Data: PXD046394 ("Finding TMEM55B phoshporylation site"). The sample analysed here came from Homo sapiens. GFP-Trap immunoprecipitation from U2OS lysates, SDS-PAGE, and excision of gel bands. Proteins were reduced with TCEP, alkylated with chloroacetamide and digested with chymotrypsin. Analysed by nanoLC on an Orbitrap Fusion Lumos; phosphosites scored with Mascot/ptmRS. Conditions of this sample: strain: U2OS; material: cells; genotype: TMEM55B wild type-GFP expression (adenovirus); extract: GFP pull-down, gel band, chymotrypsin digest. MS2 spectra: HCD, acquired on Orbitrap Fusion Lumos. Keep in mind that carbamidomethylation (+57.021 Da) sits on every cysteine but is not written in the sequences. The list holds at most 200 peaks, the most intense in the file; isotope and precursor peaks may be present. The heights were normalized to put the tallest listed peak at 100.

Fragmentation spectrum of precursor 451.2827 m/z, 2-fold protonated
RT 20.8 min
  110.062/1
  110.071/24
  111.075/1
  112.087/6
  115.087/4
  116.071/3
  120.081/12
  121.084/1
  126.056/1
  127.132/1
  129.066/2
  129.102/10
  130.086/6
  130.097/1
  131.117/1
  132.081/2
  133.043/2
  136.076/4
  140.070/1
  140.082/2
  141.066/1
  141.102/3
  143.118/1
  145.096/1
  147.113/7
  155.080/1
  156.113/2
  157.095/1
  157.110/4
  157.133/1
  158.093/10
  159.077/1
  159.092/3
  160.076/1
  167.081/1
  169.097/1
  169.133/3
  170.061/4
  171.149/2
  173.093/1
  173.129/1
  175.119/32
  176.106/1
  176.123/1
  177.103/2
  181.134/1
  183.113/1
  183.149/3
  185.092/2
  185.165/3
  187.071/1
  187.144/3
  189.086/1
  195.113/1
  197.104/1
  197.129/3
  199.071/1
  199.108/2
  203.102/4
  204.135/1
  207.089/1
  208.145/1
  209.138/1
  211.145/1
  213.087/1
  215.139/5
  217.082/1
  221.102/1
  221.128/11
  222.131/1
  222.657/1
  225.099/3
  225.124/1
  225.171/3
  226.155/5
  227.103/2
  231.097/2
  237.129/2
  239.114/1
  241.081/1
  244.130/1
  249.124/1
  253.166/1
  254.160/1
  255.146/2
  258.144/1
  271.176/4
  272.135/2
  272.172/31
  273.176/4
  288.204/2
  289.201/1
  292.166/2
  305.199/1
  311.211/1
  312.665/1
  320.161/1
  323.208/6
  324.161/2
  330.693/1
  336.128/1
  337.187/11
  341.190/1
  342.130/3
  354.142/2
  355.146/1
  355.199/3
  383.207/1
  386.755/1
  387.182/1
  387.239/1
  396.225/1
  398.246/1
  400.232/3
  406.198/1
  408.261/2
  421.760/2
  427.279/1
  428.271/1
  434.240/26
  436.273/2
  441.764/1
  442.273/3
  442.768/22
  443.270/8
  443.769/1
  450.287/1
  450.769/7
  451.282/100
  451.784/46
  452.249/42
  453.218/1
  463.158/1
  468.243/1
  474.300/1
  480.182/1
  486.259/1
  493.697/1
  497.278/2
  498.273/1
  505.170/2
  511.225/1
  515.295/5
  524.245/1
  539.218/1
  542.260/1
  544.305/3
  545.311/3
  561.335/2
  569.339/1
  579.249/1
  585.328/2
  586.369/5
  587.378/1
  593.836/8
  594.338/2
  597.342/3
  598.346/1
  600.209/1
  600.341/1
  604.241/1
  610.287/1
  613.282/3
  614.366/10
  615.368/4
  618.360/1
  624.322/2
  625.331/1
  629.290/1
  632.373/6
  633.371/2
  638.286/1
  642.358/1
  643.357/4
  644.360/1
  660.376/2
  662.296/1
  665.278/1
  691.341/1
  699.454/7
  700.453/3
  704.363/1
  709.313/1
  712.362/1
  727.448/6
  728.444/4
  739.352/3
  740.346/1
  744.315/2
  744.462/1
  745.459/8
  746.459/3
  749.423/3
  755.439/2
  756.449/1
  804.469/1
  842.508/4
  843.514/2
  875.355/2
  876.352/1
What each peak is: 112.087 -> R-NH3 immonium, 157.110 -> y1-H2O, 158.093 -> y1-NH3, 175.119 -> y1, 176.123 -> y1+i, 253.166 -> b2-NH3, 271.176 -> y2-NH3, 288.204 -> y2, 442.273 -> precursor-H2O(2+), 442.768 -> precursor-NH3(2+), 443.270 -> precursor-NH3(2+)+i, 443.769 -> precursor-NH3(2+)+2i, 451.282 -> precursor(2+), 451.784 -> precursor(2+)+i, 474.300 -> y4, 498.273 -> b5-NH3, 515.295 -> b5, 544.305 -> y5-NH3, 561.335 -> y5, 586.369 -> a6, 587.378 -> a6+i, 597.342 -> b6-NH3, 598.346 -> b6-NH3+i, 614.366 -> b6, 615.368 -> b6+i, 632.373 -> y6, 633.371 -> y6+i, 699.454 -> a7, 700.453 -> a7+i, 727.448 -> b7, 745.459 -> y7, 746.459 -> y7+i
Peptide matches:
#1 RLASSVLR	99%
Chemical formula: C38H72N14O11
Explained intensity: 41%
Bond coverage: 7 of 7
Protein match: Large ribosomal subunit protein eL19 (RPL19, P84098)
Residues the ladder does not order: none